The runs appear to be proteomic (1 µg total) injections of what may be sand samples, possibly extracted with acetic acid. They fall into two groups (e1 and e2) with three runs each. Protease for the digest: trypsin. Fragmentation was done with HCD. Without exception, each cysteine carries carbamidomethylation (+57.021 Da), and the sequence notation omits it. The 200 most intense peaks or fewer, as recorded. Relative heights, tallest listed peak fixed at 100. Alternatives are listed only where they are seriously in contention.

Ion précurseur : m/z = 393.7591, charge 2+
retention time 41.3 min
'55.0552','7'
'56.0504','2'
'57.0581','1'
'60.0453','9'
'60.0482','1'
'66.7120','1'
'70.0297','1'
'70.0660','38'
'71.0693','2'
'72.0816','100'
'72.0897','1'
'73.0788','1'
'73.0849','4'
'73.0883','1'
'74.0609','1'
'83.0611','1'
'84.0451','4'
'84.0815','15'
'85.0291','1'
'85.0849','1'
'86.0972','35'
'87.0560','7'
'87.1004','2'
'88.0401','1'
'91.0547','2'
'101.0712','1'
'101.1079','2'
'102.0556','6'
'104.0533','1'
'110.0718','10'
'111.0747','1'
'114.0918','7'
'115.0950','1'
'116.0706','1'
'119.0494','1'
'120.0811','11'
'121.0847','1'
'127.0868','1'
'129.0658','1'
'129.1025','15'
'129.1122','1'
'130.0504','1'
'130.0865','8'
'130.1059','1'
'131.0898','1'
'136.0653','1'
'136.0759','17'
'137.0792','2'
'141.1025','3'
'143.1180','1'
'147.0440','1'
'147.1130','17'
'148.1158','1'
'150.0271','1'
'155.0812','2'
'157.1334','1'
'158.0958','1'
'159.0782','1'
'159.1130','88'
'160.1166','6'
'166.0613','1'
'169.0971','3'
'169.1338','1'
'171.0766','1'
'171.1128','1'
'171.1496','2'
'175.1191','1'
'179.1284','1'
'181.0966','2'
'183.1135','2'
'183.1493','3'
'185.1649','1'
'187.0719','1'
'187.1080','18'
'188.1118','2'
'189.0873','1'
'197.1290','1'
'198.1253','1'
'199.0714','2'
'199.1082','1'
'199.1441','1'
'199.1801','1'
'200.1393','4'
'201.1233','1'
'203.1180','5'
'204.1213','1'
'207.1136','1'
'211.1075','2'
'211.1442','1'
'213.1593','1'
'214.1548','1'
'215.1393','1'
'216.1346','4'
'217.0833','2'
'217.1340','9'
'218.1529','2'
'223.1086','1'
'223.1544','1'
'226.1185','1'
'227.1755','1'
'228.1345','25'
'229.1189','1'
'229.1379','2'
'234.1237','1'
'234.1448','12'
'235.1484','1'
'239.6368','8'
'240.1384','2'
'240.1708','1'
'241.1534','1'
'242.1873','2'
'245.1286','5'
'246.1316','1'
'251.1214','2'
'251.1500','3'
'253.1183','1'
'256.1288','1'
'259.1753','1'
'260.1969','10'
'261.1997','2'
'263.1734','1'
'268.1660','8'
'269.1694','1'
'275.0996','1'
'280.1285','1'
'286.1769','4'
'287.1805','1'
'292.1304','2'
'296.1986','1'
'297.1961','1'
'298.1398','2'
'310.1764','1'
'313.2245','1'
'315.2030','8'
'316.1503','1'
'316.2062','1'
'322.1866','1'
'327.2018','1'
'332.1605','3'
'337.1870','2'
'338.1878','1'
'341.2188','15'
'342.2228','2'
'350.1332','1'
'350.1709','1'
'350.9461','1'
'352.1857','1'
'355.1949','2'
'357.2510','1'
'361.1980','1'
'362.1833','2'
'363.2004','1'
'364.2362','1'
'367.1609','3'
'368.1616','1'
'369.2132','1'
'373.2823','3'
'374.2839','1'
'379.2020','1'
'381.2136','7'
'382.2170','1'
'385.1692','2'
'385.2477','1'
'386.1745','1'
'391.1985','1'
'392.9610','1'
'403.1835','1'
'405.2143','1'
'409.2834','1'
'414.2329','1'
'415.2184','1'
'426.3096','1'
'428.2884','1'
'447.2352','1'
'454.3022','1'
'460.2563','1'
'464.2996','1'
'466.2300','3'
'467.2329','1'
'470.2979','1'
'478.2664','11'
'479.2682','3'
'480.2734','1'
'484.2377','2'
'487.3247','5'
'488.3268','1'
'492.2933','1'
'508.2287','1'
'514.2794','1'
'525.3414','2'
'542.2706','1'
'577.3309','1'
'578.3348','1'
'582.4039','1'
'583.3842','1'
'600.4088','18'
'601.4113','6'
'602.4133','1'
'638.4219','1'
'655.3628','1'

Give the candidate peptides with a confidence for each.
SVLNILK (confident)

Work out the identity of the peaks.
147.1130 (y1); 260.1969 (y2); 373.2823 (y3); 487.3247 (y4); 600.4088 (y5); 187.1080 (b2); 414.2329 (b4); 129.1025 (y1-H2O); 130.0865 (y1-NH3); 242.1873 (y2-H2O); 470.2979 (y4-NH3); 583.3842 (y5-NH3); 169.0971 (b2-H2O); 60.0453 (a1); 159.1130 (a2); 385.2477 (p-NH3^2+); 185.1649 (internal VL-CO); 199.1801 (internal IL-CO); 200.1393 (internal LN-CO); 213.1593 (internal VL); 227.1755 (internal IL); 228.1345 (internal LN); 327.2018 (internal VLN); 341.2188 (internal LNI); 454.3022 (internal LNIL); 72.0816 (imm. V); 84.0815 (imm. K-NH3); 86.0972 (imm. L/I); 87.0560 (imm. N); 101.1079 (imm. K); 73.0849 (imm. V M+1); 85.0849 (imm. K-NH3 M+1); 87.1004 (imm. L/I M+1); 131.0898 (y1-NH3 M+1); 148.1158 (y1 M+1); 160.1166 (a2 M+1); 188.1118 (b2 M+1); 229.1379 (internal LN M+1); 261.1997 (y2 M+1); 342.2228 (internal LNI M+1); 374.2839 (y3 M+1); 488.3268 (y4 M+1); 601.4113 (y5 M+1); 602.4133 (y5 M+2)
Probably co-isolated: YQIHLPLPAK, charge 3, m/z 393.90; its peaks: 292.1304 (b2); 315.2030 (y3); 405.2143 (b3); 428.2884 (y4); 525.3414 (y5); 542.2706 (b4); 638.4219 (y6)